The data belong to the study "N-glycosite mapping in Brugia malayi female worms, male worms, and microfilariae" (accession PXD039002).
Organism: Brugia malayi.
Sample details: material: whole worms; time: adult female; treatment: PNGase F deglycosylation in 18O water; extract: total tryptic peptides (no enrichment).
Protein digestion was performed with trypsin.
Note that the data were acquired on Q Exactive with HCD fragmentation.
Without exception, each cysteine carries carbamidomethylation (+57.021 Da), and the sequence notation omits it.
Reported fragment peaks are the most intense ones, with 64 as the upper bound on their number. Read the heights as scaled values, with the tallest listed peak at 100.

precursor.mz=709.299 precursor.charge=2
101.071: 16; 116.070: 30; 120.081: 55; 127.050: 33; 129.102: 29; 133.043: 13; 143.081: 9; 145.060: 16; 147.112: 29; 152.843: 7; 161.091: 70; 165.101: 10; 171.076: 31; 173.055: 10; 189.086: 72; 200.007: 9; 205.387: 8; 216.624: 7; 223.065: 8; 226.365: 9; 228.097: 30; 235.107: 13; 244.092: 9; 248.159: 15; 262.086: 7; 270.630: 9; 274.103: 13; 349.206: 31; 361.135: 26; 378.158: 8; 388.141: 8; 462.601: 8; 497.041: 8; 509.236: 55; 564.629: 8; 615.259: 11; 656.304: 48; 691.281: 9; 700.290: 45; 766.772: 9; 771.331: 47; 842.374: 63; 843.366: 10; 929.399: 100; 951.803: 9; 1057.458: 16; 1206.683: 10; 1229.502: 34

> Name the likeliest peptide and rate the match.
TSGDQSADFCTTK
P(correct): 99%
Competing matches: none

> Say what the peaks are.
m/z 101.071: Imm-Q
m/z 120.081: Imm-F
m/z 127.050: internal SG-H2O
m/z 129.102: y1-H2O
m/z 133.043: Imm-C(cam)
m/z 145.060: internal SG
m/z 147.112: y1
m/z 161.091: a2
m/z 171.076: b2-H2O
m/z 173.055: internal GD
m/z 189.086: b2
m/z 228.097: b3-H2O
m/z 244.092: internal DQ
m/z 248.159: y2
m/z 262.086: internal CT
m/z 274.103: internal SAD
m/z 349.206: y3
m/z 361.135: b4
m/z 509.236: y4
m/z 615.259: y11 2+
m/z 656.304: y5
m/z 700.290: precursor-H2O 2+
m/z 771.331: y6
m/z 842.374: y7
m/z 929.399: y8
m/z 1057.458: y9
m/z 1229.502: y11

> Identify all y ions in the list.
y1, y2, y3, y4, y5, y6, y7, y8, y9 and y11.

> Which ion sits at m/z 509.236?
The peak at m/z 509.236 is the ion y4, which here means the last 4 residues (CTTK), charge 1+.

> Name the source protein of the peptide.
Bm8928 (Bm8928, A0A0I9N412), residues 82 to 94 (shared; other genes: 1).